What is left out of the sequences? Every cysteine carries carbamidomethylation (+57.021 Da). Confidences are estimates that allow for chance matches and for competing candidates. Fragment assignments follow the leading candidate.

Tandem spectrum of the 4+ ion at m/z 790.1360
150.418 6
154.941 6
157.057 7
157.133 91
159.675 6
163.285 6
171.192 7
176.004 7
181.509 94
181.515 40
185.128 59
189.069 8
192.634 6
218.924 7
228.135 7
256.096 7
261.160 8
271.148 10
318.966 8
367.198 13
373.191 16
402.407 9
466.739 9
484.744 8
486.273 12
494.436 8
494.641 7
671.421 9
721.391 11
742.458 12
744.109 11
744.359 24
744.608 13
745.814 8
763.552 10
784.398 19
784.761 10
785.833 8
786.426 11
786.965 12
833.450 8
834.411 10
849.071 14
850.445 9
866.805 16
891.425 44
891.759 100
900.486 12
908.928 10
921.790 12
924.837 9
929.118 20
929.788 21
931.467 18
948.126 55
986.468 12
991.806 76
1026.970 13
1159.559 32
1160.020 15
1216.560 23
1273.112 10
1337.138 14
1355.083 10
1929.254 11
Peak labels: 367.198 -> y3+; 784.398 -> y8+; 931.467 -> y9+; 1159.559 -> y11+; 891.425 -> y24+++; 929.118 -> y25+++; 948.126 -> y26+++; 991.806 -> y27+++; 744.109 -> y27++++; 185.128 -> b2+; 373.191 -> b4+; 486.273 -> b5+; 157.133 -> a2+; 228.135 -> GIG internal; 744.359 -> y27++++ isotope; 744.608 -> y27++++ 2nd isotope; 891.759 -> y24+++ isotope
Matches: {"AIMGIGAILEHYDHDKSFPMFGFGGVYGK": 0.90}
Elemental formula: C147H213N35O39S2
Theoretical neutral mass: 3156.5201 Da
Precursor error: -1.7 ppm
Intensity explained: 51%
Bond coverage: 8 of 28
Protein match: C2 domain-containing protein (CHLRE_03g170150v5, A0A2K3DX01)
Residues: 278-306
Protein's organism: Chlamydomonas reinhardtii
Residues the ladder does not order: A1-I2, G6-F18, P19-M20, G22-V26, Y27-K29

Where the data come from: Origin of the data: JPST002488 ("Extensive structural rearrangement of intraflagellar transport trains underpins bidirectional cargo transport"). This one is from Chlamydomonas reinhardtii. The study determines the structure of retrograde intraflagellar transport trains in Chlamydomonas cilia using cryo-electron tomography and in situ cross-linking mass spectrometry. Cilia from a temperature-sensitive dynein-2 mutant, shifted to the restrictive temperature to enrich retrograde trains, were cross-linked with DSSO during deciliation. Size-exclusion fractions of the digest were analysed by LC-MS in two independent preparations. Conditions of this sample: strain: CC-4422 (dhc1b-3, mt+); genotype: dhc1b-3 temperature-sensitive dynein-2 heavy chain mutant; material: cilia; treatment: 34 °C for 10 hours, in situ DSSO cross-linking; medium: Tris-acetate-phosphate (TAP); extract: DSSO cross-linked peptides, size exclusion chromatography fraction; fraction: SEC A4. Proteolysis was carried out with trypsin. The measurements were made on Orbitrap Eclipse.